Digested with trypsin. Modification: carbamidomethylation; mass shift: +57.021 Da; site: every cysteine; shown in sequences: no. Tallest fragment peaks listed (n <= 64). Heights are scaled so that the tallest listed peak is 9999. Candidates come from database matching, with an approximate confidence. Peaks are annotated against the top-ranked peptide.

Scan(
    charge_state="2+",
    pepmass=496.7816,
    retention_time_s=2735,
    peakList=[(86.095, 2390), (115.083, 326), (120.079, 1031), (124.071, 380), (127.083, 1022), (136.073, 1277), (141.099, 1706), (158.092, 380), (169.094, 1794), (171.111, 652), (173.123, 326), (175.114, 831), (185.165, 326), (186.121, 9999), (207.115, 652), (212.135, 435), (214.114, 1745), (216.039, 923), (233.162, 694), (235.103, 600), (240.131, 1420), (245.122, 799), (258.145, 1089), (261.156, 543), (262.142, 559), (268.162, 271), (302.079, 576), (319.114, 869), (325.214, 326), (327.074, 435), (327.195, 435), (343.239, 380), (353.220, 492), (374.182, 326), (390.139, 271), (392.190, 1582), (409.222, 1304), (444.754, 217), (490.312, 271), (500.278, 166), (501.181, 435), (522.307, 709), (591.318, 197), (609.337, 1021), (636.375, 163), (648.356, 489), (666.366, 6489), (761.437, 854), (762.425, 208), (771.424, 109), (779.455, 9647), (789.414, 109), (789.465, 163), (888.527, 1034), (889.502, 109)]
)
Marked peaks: 86.095 [imm L/I], 120.079 [imm F], 158.092 [y1-NH3], 171.111 [int. IG], 175.114 [y1], 186.121 [a2], 214.114 [b2], 233.162 [int. IF-CO], 240.131 [int. IGS-H2O], 245.122 [y2-NH3], 258.145 [int. IGS], 261.156 [int. IF], 262.142 [y2], 327.195 [b3], 392.190 [y3-NH3], 409.222 [y3], 522.307 [y4], 591.318 [y5-H2O], 609.337 [y5], 648.356 [y6-H2O], 666.366 [y6], 761.437 [y7-H2O], 762.425 [y7-NH3], 779.455 [y7]
Top hit: NVIGSIFSR [0.99]
Modified residues: none; Calculated mass: 991.5451 Da; Precursor error: +3.6 ppm; Explained intensity: 73%; Cleavages seen: 7 of 8; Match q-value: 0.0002; Neutral mass: 991.549 Da